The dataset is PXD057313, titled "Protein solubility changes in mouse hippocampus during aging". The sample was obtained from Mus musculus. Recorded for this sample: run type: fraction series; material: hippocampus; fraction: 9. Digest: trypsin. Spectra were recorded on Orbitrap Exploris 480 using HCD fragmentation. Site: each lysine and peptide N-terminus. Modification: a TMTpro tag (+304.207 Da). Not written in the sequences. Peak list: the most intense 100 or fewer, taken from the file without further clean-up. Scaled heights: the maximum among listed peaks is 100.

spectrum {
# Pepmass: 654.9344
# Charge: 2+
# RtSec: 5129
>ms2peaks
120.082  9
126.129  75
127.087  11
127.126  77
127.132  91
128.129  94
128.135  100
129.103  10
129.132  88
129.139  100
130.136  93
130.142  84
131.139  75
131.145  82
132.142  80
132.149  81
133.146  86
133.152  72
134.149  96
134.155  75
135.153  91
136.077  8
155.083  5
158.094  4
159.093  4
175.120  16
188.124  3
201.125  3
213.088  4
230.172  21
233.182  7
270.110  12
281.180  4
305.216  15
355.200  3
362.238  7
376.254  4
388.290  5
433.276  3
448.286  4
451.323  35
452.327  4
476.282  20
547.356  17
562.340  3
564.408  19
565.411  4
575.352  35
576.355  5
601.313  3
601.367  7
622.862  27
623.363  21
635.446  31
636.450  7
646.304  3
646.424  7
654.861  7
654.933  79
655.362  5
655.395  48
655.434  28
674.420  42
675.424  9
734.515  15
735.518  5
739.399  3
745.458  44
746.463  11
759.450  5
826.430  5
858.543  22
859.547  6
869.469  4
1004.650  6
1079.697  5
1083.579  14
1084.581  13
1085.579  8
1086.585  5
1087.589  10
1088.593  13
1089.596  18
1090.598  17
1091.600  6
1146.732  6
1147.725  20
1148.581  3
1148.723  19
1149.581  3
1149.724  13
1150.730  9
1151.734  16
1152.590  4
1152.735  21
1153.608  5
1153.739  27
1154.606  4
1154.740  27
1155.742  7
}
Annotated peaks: 451.32 y(1), 564.41 y(2), 635.45 y(3), 734.52 y(4), 362.24 b(1), 476.28 b(2), 575.35 b(3), 674.42 b(4), 745.46 b(5), 858.54 b(6), 448.29 a(2), 547.36 a(3), 646.42 prec-17^2+, 654.93 prec^2+, 305.22 intact tag, 126.13 reporter ion, 127.13 reporter ion, 127.13 reporter ion, 128.13 reporter ion, 128.14 reporter ion, 129.13 reporter ion, 129.14 reporter ion, 130.14 reporter ion, 130.14 reporter ion, 131.14 reporter ion, 131.15 reporter ion, 132.14 reporter ion, 132.15 reporter ion, 133.15 reporter ion, 133.15 reporter ion, 134.15 reporter ion, 134.16 reporter ion, 135.15 reporter ion, 452.33 y(1) 13C, 565.41 y(2) 13C, 576.36 b(3) 13C, 636.45 y(3) 13C, 655.43 prec^2+ 13C, 675.42 b(4) 13C, 735.52 y(4) 13C, 746.46 b(5) 13C, 859.55 b(6) 13C
Candidate: GNVVAIK (0.99)
Formula: C47[13C]14H107N11[15N]4O15 | Mass error: +9.2 ppm | Explained intensity: 78% | Backbone bonds with an ion: 6 of 6 | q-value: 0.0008 | Protein: Atrial natriuretic peptide receptor 2 (Npr2, Q6VVW5) | Protein positions: 545-551 | Precursor neutral mass: 1307.854 Da